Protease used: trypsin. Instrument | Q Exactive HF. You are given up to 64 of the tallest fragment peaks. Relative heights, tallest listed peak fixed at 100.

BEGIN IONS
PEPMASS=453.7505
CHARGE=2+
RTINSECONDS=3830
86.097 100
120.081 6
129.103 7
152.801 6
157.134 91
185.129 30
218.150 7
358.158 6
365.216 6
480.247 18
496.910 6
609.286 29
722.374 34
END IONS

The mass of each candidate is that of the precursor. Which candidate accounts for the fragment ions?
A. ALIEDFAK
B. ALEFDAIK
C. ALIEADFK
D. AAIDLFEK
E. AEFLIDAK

A - ALIEDFAK. Tally of matched b and y ions: 6 for A, 2 for B, 4 for C, 0 for D and 1 for E.

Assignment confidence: 99%
Explained peaks:
imm. L/I	86.097
imm. F	120.081
y_1-18	129.103
a_2	157.134
b_2	185.129
y_2	218.150
int IED	358.158
y_3	365.216
y_4	480.247
y_5	609.286
y_6	722.374